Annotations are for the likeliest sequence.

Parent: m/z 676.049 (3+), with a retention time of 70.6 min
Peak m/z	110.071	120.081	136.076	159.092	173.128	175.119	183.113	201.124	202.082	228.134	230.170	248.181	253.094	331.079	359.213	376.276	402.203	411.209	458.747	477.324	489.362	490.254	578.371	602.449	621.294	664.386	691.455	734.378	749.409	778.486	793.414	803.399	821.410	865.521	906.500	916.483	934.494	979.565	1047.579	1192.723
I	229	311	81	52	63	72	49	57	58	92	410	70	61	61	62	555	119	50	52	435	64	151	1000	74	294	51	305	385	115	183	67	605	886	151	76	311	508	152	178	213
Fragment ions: 376.276 -> y1, 477.324 -> y2, 578.371 -> y3, 691.455 -> y4, 778.486 -> y5, 865.521 -> y6, 979.565 -> y7, 359.213 -> b1, 490.254 -> b2, 621.294 -> b3, 734.378 -> b4, 821.410 -> b5, 934.494 -> b6, 1047.579 -> b7, 803.399 -> b5-H2O, 916.483 -> b6-H2O, 793.414 -> a5, 906.500 -> a6, 173.128 -> internal-LS-CO, 183.113 -> internal-LS-H2O, 201.124 -> internal-LS, 202.082 -> internal-NS, 228.134 -> internal-IN, 230.170 -> whole tag
Peptide: (+229.16)-EMMLSIINSSITTK(+229.16)
Posterior probability: 0.99
Lower-ranked matches: none found
Calculated mass: 2025.1256 Da; Share of listed intensity explained: 81%; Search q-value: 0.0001; Source protein: T-complex protein 1 subunit gamma (Cct3, P80318); Location: 150-163; Residues whose order the peaks leave open: none

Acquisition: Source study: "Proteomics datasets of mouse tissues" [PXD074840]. Derived from Mus musculus. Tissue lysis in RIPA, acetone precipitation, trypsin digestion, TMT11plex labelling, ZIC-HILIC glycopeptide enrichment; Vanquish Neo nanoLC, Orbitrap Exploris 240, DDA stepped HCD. The sample: strain: C57BL/6N; sex: male and female mixed in TMT set. The sample was digested using trypsin. Acquisition: HCD on Orbitrap Exploris 240.